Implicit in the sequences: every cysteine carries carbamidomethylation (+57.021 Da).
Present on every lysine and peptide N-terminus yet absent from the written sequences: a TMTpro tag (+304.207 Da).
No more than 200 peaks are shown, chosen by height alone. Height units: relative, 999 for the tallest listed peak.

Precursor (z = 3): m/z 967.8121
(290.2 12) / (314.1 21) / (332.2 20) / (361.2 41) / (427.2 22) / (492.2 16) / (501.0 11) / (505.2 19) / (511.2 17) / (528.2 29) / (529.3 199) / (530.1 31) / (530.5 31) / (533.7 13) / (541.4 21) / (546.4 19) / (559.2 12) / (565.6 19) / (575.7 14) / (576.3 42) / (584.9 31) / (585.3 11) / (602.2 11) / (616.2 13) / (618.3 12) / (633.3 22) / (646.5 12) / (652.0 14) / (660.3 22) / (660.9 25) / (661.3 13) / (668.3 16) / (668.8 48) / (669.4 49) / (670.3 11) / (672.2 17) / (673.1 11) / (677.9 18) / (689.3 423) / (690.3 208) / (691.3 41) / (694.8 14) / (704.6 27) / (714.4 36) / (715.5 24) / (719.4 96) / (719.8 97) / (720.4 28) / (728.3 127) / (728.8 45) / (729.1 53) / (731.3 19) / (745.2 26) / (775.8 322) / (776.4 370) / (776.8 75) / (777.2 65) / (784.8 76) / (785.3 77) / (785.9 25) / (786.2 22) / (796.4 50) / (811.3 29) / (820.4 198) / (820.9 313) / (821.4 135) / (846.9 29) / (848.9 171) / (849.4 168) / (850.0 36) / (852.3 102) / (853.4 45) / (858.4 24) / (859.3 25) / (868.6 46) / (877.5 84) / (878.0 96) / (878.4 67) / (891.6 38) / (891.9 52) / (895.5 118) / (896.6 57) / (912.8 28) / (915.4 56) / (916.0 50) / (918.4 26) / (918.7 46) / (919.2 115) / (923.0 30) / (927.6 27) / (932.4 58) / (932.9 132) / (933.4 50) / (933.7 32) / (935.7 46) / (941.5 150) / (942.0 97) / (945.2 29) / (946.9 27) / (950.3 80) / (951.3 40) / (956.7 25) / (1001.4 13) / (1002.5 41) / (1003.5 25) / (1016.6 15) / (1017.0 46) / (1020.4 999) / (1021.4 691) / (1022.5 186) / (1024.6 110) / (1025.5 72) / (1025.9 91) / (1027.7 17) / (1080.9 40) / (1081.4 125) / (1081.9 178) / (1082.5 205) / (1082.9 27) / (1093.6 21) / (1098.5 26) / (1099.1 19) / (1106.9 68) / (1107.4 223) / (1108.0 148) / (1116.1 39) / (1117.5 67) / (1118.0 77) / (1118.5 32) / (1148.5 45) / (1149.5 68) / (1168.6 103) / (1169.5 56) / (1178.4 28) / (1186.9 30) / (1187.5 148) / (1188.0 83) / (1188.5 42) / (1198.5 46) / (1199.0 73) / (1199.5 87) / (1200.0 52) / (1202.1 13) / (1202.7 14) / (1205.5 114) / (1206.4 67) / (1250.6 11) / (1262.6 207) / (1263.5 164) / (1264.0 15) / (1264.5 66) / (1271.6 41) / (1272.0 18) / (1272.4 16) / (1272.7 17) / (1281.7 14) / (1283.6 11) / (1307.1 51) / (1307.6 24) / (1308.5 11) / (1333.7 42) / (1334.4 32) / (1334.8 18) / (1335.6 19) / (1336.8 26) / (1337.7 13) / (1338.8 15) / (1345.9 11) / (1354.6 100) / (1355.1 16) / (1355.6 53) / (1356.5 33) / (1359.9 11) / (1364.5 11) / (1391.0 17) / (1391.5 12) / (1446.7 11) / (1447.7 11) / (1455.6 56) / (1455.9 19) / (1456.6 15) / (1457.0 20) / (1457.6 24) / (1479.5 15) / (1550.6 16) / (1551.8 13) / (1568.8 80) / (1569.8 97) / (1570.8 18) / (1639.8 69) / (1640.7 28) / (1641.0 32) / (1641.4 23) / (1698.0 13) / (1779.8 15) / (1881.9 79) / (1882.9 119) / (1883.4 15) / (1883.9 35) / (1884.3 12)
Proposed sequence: QLSYVEGSWTLAGGQPAYCPAADR (prob. 99%)
Chemical formula: C122[13C]7H194N32[15N]2O40S | Cleavages seen: 17 of 23 | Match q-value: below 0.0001 | Precursor neutral mass: 2900.414 Da
Peak labels: 361.2 (y3), 529.3 (y5), 689.3 (y6), 852.3 (y7), 1020.4 (y9), 1148.5 (y10), 1205.5 (y11), 1262.6 (y12), 1333.7 (y13), 633.3 (b3), 796.4 (b4), 895.5 (b5), 1024.6 (b6), 1081.4 (b7), 1168.6 (b8), 1354.6 (b9), 1455.6 (b10), 1568.8 (b11), 1639.8 (b12), 820.9 (b12²⁺), 848.9 (b13²⁺), 1881.9 (b15), 941.5 (b15²⁺), 1025.9 (b17²⁺), 1107.4 (b18²⁺), 877.5 (b14²⁺ or b5-H2O), 1187.5 (b19²⁺ or y11-H2O), 690.3 (y6 isotope), 853.4 (y7 isotope), 896.6 (b5 isotope), 1021.4 (y9 isotope), 1169.5 (b8 isotope), 1206.4 (y11 isotope), 1263.5 (y12 isotope), 1569.8 (b11 isotope), 1640.7 (b12 isotope)

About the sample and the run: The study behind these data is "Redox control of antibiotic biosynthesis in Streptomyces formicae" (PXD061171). Sample organism: Streptomyces formicae. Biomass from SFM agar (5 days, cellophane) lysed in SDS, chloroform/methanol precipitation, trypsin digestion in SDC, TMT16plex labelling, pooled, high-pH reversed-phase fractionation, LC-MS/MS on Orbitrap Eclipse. Conditions of this sample: material: whole-cell biomass; medium: SFM agar; time: 5 days growth. The sample was digested using trypsin. Fragmentation by CID; spectra measured on Orbitrap Eclipse. Fragment tolerance: 0.5 m/z.